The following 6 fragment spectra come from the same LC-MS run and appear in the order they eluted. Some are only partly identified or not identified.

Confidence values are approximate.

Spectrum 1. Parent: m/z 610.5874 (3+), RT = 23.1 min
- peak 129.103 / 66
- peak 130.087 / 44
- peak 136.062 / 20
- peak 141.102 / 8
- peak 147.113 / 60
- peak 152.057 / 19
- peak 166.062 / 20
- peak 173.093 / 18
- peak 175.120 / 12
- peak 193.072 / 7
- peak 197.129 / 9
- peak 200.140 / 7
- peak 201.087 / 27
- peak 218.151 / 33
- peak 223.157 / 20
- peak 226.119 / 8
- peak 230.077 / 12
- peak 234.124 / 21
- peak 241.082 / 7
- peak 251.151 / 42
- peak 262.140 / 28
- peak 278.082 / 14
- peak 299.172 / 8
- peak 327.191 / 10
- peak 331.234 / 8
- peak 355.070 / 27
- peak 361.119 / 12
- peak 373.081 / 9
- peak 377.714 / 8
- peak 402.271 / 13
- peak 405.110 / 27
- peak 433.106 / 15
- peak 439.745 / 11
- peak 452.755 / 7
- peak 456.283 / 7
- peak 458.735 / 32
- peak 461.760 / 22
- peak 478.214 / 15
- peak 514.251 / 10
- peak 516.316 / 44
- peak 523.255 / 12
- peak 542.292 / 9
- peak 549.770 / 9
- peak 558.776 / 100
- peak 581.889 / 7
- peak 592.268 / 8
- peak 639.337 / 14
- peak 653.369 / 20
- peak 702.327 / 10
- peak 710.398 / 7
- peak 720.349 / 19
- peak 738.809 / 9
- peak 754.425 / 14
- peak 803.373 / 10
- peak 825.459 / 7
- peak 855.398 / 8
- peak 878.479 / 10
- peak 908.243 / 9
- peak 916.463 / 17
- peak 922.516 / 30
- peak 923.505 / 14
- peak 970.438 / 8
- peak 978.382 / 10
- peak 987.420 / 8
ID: IHEGC(+57.02)EEPATHNALAK + an iron(III) ion in place of three protons (+52.911 Da) (site open)
Certainty: 90%
Could also be: none
Interpreted peaks:
m/z 147.11: y_1 +K
m/z 218.15: y_2 +A
m/z 331.23: y_3 +L
m/z 402.27: y_4 +A
m/z 516.32: y_5 +N
m/z 653.37: y_6 +H
m/z 327.19: y_6²⁺
m/z 754.43: y_7 +T
m/z 377.71: y_7²⁺
m/z 825.46: y_8 +A
m/z 922.52: y_9 +P
m/z 461.76: y_9²⁺
m/z 251.15: b_2 +IH
m/z 433.11: b_3 +E(+52.91)
m/z 908.24: b_7
m/z 129.10: y_1-H2O
m/z 130.09: y_1-NH3
m/z 200.14: y_2-H2O
m/z 452.76: y_9-H2O²⁺
m/z 223.16: a_2
m/z 405.11: a_3
m/z 299.17: NAL internal

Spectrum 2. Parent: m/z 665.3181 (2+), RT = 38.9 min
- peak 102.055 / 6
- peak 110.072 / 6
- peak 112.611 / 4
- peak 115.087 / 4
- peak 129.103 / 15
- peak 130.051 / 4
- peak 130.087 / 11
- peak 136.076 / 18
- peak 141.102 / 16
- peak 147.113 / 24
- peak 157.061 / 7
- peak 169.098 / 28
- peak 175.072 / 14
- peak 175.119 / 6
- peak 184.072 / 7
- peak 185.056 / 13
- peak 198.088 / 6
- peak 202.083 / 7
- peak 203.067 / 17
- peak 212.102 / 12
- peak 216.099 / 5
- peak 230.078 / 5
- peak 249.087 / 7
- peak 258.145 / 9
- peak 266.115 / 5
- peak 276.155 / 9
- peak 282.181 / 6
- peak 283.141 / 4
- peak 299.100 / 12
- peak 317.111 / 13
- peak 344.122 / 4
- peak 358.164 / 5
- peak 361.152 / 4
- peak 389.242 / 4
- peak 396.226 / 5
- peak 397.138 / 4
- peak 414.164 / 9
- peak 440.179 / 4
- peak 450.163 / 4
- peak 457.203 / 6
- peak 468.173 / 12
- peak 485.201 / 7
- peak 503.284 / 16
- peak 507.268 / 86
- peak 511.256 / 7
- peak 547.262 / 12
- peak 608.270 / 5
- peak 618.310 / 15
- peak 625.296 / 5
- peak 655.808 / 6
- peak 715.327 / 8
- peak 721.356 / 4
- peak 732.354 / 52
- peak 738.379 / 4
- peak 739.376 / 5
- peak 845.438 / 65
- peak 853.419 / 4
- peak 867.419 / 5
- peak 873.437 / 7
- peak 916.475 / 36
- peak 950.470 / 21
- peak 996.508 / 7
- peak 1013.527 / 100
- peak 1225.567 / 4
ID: N(+0.98)SNPALNDNLEK
Certainty: 70%
Could also be: NSN(+0.98)PALNDNLEK, 25%
The site of the modification is ambiguous.
Interpreted peaks, taking the likeliest candidate:
m/z 147.11: y_1 +K
m/z 276.16: y_2 +E
m/z 389.24: y_3 +L
m/z 503.28: y_4 +N
m/z 618.31: y_5 +D
m/z 732.35: y_6 +N
m/z 845.44: y_7 +L
m/z 916.48: y_8 +A
m/z 1013.53: y_9 +P
m/z 507.27: y_9²⁺
m/z 203.07: b_2 +N(+0.98)S
m/z 317.11: b_3 +N
m/z 414.16: b_4 +P
m/z 485.20: b_5 +A
m/z 129.10: y_1-H2O
m/z 130.09: y_1-NH3
m/z 258.15: y_2-H2O
m/z 715.33: y_6-NH3
m/z 358.16: y_6-NH3²⁺
m/z 996.51: y_9-NH3
m/z 185.06: b_2-H2O
m/z 299.10: b_3-H2O
m/z 397.14: b_4-NH3
m/z 468.17: b_5-NH3
m/z 175.07: a_2
m/z 457.20: a_5
m/z 141.10: PA-CO internal
m/z 169.10: PA internal
m/z 184.07: SN-H2O internal
m/z 202.08: SN internal
m/z 212.10: NP internal
m/z 230.08: ND internal
m/z 282.18: PAL internal
m/z 283.14: NPA internal
m/z 344.12: NDN internal
m/z 396.23: NPAL internal
m/z 625.30: PALNDN internal
m/z 102.06: imm. E

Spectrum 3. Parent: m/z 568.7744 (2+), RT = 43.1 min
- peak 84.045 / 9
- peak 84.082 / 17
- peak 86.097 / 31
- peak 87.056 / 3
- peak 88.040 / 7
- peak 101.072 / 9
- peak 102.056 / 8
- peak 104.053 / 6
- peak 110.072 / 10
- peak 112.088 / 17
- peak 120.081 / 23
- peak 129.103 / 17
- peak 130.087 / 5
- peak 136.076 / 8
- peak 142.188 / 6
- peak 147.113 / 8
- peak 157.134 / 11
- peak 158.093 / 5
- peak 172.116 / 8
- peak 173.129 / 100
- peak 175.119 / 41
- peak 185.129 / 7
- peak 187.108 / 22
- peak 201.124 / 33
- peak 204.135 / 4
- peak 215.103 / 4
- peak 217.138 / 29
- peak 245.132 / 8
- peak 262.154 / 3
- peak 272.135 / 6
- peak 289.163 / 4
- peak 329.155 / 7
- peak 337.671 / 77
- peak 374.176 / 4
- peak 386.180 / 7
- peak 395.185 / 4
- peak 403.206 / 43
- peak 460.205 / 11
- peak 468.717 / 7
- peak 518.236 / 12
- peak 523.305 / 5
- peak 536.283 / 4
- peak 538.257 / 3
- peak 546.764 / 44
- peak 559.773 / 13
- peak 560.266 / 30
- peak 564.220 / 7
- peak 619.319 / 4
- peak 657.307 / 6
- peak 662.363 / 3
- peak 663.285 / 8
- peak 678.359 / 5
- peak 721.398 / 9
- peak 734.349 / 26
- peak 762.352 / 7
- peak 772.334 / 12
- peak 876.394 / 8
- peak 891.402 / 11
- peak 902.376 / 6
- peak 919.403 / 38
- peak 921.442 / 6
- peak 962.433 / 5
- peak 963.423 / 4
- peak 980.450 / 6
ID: TVFDRDNNR
Certainty: 99%
Could also be: none
Bonds covered: 7 of 8 | Termini: one end was not made by the enzyme
Interpreted peaks:
m/z 175.12: y_1 +R
m/z 289.16: y_2 +N
m/z 403.21: y_3 +N
m/z 518.24: y_4 +D
m/z 337.67: y_5²⁺ +R
m/z 395.19: y_6²⁺ +D
m/z 468.72: y_7²⁺ +F
m/z 201.12: b_2 +TV
m/z 619.32: b_5 +FDR
m/z 734.35: b_6 +D
m/z 962.43: b_8 +NN
m/z 158.09: y_1-NH3
m/z 272.14: y_2-NH3
m/z 386.18: y_3-NH3
m/z 657.31: y_5-NH3
m/z 329.16: y_5-NH3²⁺
m/z 772.33: y_6-NH3
m/z 919.40: y_7-NH3
m/z 460.21: y_7-NH3²⁺
m/z 173.13: a_2
m/z 559.77: precursor-H2O²⁺
m/z 560.27: precursor-NH3²⁺
m/z 87.06: imm. N
m/z 88.04: imm. D
m/z 112.09: imm. R-NH3
m/z 120.08: imm. F

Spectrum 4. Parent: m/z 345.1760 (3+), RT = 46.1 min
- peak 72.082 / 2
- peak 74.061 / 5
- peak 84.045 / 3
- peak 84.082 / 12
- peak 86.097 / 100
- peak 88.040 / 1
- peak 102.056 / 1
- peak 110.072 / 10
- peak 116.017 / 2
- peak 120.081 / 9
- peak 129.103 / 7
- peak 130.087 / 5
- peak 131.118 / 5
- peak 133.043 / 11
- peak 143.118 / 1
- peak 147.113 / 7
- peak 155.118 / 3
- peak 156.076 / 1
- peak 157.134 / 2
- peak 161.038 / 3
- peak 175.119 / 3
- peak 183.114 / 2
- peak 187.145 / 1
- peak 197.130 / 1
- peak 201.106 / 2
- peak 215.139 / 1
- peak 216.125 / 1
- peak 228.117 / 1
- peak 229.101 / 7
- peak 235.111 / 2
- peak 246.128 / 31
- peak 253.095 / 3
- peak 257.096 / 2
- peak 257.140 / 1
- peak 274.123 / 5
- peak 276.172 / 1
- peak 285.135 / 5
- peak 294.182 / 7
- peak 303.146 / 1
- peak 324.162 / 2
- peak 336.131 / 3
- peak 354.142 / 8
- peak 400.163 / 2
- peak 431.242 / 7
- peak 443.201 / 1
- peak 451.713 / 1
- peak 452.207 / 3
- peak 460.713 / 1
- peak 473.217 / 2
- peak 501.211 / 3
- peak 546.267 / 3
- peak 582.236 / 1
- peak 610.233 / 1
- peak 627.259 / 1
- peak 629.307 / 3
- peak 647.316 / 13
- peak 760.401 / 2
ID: IC(+57.02)LTDHFK
Certainty: 99%
Could also be: none
Bonds covered: 6 of 7
Interpreted peaks:
m/z 147.11: y_1 +K
m/z 74.06: y_1²⁺
m/z 294.18: y_2 +F
m/z 431.24: y_3 +H
m/z 216.13: y_3²⁺
m/z 546.27: y_4 +D
m/z 647.32: y_5 +T
m/z 324.16: y_5²⁺
m/z 760.40: y_6 +L
m/z 274.12: b_2 +IC(+57.02)
m/z 129.10: y_1-H2O
m/z 130.09: y_1-NH3
m/z 276.17: y_2-H2O
m/z 629.31: y_5-H2O
m/z 451.71: y_7-H2O²⁺
m/z 452.21: y_7-NH3²⁺
m/z 246.13: a_2
m/z 187.15: LT-CO internal
m/z 197.13: LT-H2O internal
m/z 215.14: LT internal
m/z 253.10: DH internal
m/z 257.14: HF-CO internal
m/z 285.14: HF internal
m/z 336.13: TDH-H2O internal
m/z 354.14: TDH internal
m/z 400.16: DHF internal
m/z 501.21: TDHF internal
m/z 84.08: imm. K-NH3
m/z 86.10: imm. L/I
m/z 88.04: imm. D
m/z 110.07: imm. H
m/z 120.08: imm. F
m/z 133.04: imm. C(cam)

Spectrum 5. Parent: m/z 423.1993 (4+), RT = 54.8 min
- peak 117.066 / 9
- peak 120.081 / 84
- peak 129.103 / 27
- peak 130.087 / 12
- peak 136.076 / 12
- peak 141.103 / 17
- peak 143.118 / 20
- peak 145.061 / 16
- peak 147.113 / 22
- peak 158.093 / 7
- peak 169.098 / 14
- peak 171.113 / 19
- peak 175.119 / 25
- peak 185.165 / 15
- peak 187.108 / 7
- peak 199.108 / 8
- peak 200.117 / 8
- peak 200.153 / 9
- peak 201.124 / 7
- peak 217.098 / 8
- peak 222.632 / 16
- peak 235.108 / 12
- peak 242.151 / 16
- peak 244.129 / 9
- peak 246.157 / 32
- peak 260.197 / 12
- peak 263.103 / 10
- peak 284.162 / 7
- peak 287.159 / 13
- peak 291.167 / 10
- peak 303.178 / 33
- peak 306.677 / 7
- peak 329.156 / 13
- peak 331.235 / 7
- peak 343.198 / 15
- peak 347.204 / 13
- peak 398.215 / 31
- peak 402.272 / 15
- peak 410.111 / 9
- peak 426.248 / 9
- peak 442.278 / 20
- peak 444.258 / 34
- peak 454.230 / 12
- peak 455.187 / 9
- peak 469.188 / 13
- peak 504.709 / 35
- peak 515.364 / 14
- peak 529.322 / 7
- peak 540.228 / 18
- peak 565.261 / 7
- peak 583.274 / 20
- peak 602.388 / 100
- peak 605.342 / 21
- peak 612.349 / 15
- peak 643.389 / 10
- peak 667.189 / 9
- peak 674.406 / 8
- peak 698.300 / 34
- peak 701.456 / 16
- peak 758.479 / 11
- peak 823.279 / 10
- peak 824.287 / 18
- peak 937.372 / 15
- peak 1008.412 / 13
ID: INQEEVGLAAPAPTAR, carrying an iron(III) ion in place of three protons (+52.911 Da) at an undetermined site
Certainty: 40%
Could also be: anything else, 60%
Interpreted peaks:
m/z 175.12: y_1 +R
m/z 246.16: y_2 +A
m/z 347.20: y_3 +T
m/z 444.26: y_4 +P
m/z 222.63: y_4²⁺
m/z 612.35: y_6 +PA
m/z 306.68: y_6²⁺
m/z 667.19: b_5
m/z 823.28: b_7 +VG
m/z 158.09: y_1-NH3
m/z 426.25: y_4-H2O

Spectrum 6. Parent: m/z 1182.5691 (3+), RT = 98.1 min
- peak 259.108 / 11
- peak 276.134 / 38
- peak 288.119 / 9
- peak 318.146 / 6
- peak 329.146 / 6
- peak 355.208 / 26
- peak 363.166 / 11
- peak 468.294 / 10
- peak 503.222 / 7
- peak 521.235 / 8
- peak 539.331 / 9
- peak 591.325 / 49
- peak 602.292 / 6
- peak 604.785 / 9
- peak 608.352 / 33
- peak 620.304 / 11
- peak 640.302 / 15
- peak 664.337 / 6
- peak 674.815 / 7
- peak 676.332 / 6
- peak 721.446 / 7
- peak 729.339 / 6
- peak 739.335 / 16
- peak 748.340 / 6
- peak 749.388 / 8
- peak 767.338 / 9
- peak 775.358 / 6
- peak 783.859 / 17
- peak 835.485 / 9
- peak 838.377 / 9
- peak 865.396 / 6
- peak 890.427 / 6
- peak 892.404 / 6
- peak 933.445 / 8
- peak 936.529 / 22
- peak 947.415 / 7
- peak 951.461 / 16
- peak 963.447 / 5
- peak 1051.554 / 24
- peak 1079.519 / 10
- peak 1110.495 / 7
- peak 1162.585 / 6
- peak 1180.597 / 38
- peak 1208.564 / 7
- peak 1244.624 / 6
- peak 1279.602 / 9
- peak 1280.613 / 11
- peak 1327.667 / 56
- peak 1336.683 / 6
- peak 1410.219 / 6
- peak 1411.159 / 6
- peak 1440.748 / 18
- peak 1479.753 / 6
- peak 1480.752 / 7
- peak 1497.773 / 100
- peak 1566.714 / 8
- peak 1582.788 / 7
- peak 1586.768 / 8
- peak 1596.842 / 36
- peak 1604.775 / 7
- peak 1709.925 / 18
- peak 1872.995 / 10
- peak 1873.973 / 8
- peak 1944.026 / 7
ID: not identified

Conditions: Taxonomy: Homo sapiens. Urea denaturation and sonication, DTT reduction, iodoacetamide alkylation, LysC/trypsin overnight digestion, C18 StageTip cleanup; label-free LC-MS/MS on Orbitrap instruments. Sample details: time: 7 h; method: label-free. Digested with trypsin. Peptides were fragmented with HCD.